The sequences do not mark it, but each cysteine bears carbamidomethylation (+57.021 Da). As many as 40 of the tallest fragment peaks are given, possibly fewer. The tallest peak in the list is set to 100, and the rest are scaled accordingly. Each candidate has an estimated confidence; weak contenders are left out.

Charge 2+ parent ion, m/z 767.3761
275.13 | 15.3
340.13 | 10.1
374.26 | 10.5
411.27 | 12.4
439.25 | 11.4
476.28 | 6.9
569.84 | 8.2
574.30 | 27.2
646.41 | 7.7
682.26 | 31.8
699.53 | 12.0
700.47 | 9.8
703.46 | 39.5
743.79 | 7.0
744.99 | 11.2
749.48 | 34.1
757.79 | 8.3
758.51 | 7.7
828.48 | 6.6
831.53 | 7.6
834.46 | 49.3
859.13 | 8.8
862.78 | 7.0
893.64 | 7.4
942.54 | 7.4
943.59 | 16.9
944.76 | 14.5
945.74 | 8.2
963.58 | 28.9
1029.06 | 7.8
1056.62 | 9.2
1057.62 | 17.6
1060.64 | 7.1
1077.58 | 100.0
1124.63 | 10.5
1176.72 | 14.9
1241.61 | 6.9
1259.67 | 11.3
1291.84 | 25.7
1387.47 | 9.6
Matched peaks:
* 275.13 = y3
* 340.13 = b3-H2O
* 374.26 = y4
* 439.25 = b4-H2O
* 574.30 = y6
* 646.41 = y12 2+
* 682.26 = b6-H2O
* 703.46 = y7
* 758.51 = precursor-H2O 2+
* 831.53 = b7
* 834.46 = y8
* 942.54 = b8-H2O
* 943.59 = b8-NH3
* 963.58 = y9
* 1060.64 = y10-NH3
* 1077.58 = y10
* 1176.72 = y11
* 1241.61 = b11-H2O
* 1259.67 = b11
* 1291.84 = y12
* 1387.47 = b13
Best hit: EIDVNEMESLVGAK
How sure: firm, 99%
Other candidates: none in contention
Mods: none; Elemental formula: C64H108N16O25S; Theoretical neutral mass: 1532.7392 Da; Error: -1.0 ppm; Matched intensity: 68%; Organism: Staphylococcus aureus; Precursor neutral mass: 1532.738 Da

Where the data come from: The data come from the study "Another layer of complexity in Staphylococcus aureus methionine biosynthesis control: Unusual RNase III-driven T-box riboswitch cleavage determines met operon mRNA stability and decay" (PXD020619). Sample: Staphylococcus aureus subsp. aureus str. Newman. Conditions of this sample: strain: Newman; material: cells; medium: chemically defined medium without methionine; treatment: methionine addition after methionine deprivation; dose: 10 mM methionine; time: 240 min after methionine addition; method: Orbitrap Elite, label-free. Digestion protease: trypsin. Fragmentation mode: CID. MS2 resolution: low (0.5 m/z tolerance).